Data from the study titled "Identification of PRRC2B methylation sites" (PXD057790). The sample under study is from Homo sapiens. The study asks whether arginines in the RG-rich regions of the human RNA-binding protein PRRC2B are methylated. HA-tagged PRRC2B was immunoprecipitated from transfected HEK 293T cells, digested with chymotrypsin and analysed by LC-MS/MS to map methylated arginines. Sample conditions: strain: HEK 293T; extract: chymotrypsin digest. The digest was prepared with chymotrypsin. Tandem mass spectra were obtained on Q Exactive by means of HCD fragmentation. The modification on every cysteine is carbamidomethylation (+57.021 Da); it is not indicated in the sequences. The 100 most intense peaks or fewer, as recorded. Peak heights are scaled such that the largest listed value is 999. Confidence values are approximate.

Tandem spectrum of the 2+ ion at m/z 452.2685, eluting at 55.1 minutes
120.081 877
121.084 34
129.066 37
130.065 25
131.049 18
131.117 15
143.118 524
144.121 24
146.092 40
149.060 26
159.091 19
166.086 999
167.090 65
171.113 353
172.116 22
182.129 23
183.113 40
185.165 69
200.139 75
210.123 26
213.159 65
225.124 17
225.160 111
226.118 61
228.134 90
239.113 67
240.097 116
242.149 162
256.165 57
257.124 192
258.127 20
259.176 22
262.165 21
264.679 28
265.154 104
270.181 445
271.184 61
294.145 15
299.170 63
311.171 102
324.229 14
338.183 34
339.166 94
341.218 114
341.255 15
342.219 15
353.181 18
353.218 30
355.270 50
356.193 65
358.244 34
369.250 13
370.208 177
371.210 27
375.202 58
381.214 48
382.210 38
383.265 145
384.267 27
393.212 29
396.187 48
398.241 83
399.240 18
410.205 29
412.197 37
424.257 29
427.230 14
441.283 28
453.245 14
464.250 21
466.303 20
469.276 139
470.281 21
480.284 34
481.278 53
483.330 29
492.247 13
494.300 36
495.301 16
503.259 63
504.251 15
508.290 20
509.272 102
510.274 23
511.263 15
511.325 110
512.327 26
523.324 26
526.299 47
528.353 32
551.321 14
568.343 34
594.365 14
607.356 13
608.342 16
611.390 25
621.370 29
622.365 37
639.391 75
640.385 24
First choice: GLVIQQVF (99%)
Calculated mass: 902.5226 Da; Share of listed intensity explained: 70%; Stretches of unproven order: G1-L2
What each peak is: immonium F = 120.081, immonium F+i = 121.084, a2 = 143.118, a2+i = 144.121, y1 = 166.086, y1+i = 167.090, b2 = 171.113, b2+i = 172.116, internal LV-28 = 185.165, internal QV-28 = 200.139, internal LV = 213.159, internal QV = 228.134, internal IQ = 242.149, internal QQ = 257.124, internal QQ+i = 258.127, y2 = 265.154, b3 = 270.181, b3+i = 271.184, internal VIQ = 341.218, internal VIQ+i = 342.219, a4 = 355.270, internal QQV = 356.193, internal IQQ = 370.208, internal IQQ+i = 371.210, y3-18 = 375.202, b4 = 383.265, b4+i = 384.267, y3 = 393.212, internal VIQQ = 469.276, internal VIQQ+i = 470.281, a5 = 483.330, b5-17 = 494.300, b5-17+i = 495.301, y4-18 = 503.259, b5 = 511.325, b5+i = 512.327, b6-18 = 621.370